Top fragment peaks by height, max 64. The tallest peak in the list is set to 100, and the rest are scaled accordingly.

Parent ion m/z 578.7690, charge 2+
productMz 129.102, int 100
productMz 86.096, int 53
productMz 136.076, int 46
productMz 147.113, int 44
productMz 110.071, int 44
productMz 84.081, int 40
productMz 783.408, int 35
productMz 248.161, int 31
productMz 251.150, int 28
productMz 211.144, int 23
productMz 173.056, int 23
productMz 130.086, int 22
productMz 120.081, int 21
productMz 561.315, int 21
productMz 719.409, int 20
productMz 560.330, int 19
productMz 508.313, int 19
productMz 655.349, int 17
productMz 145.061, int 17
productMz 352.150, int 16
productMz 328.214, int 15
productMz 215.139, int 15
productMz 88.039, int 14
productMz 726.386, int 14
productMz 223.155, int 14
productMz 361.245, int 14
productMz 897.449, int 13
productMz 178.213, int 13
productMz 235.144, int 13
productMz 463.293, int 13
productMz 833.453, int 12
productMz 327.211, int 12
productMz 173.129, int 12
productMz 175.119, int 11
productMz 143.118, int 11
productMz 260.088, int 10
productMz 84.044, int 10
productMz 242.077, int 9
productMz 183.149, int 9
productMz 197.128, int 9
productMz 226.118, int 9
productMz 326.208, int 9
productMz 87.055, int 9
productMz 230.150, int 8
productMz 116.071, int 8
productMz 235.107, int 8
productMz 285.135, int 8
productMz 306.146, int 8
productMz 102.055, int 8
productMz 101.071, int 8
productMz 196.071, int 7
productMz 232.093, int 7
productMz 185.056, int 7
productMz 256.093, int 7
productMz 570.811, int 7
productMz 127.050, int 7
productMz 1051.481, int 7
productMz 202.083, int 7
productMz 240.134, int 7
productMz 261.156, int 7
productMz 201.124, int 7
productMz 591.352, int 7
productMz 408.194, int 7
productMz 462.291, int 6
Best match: DGSNGAM[Oxidation]FLTK
Conf.: secure
Error: +0.4 ppm
Observed mass: 1155.523 Da
Explained peaks:
* 147.113 = y1
* 248.161 = y2
* 361.245 = y3
* 508.313 = y4
* 655.349 = y5
* 726.386 = y6
* 783.408 = y7
* 897.449 = y8
* 173.056 = b2
* 260.088 = b3
* 129.102 = y1-18
* 130.086 = y1-17
* 230.150 = y2-18
* 591.352 = y5-64
* 719.409 = y7-64
* 833.453 = y8-64
* 242.077 = b3-18
* 88.039 = a1
* 145.061 = a2
* 232.093 = a3
* 408.194 = internal M[Oxidation]FL
* 84.081 = imm(K-17)
* 86.096 = imm(L/I)
* 87.055 = imm(N)
* 120.081 = imm(F)

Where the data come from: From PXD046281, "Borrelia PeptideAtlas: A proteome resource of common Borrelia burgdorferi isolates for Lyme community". The biological source of the sample is Borreliella burgdorferi. Sample details: run type: fraction series; strain: B31-5A4; extract: total proteome, high pH reversed-phase fractionation; fraction: fraction 1.